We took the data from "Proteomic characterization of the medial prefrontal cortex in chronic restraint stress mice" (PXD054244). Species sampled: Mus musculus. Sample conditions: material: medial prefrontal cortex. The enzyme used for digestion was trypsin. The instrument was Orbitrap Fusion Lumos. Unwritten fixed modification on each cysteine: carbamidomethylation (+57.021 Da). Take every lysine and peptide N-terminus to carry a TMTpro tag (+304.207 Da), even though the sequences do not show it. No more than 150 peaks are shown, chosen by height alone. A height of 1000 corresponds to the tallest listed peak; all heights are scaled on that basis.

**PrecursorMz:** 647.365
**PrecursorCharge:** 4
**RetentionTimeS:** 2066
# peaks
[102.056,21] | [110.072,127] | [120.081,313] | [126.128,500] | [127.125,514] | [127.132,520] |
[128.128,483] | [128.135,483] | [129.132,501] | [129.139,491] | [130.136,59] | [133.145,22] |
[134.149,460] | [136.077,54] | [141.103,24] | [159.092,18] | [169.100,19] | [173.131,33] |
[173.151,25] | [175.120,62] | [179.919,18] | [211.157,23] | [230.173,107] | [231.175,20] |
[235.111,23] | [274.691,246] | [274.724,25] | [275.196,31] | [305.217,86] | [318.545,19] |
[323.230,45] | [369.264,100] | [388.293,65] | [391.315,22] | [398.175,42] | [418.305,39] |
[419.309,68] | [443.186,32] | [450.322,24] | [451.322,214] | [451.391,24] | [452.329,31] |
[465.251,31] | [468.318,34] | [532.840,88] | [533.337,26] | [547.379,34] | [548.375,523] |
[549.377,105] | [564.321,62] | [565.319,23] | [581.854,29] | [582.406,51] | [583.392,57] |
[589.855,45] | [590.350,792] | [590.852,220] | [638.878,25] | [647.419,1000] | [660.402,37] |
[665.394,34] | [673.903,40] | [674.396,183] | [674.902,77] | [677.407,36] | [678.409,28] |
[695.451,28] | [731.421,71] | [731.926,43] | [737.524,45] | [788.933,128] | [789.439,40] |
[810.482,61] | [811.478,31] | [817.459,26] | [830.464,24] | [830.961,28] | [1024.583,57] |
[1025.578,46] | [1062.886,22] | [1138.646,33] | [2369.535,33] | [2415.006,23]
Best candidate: KPTEDPANDTVDFPK
Certainty: 99%
Other possibilities: nothing close
PTMs: only the fixed ones
Elemental formula: C97[13C]21H187N21[15N]6O36
Theoretical neutral mass: 2585.4159 Da
Share of listed intensity explained: 74%
Residues whose order the peaks leave open: P2-T3, T10-V11
Fragment matches:
m/z 451.322: y1
m/z 548.375: y2
m/z 274.691: y2(2+)
m/z 695.451: y3
m/z 810.482: y4
m/z 737.524: b1
m/z 369.264: b1(2+)
m/z 468.318: b3(2+)
m/z 532.840: b4(2+)
m/z 590.350: b5(2+)
m/z 638.878: b6(2+)
m/z 674.396: b7(2+)
m/z 731.421: b8(2+)
m/z 788.933: b9(2+)
m/z 665.394: b7-18(2+)
m/z 830.464: b10-18(2+)
m/z 141.103: int(PA-28)
m/z 169.100: int(PA)
m/z 102.056: immonium E
m/z 120.081: immonium F
m/z 305.217: tag ion
m/z 126.128: reporter ion
m/z 127.125: reporter ion
m/z 127.132: reporter ion
m/z 128.128: reporter ion
m/z 128.135: reporter ion
m/z 129.132: reporter ion
m/z 129.139: reporter ion
m/z 130.136: reporter ion
m/z 133.145: reporter ion
m/z 134.149: reporter ion
m/z 275.196: y2(2+)+i
m/z 452.329: y1+i
m/z 533.337: b4(2+)+i
m/z 549.377: y2+i
m/z 590.852: b5(2+)+i
m/z 674.902: b7(2+)+i
m/z 731.926: b8(2+)+i
m/z 789.439: b9(2+)+i
m/z 830.961: b10-18(2+)+i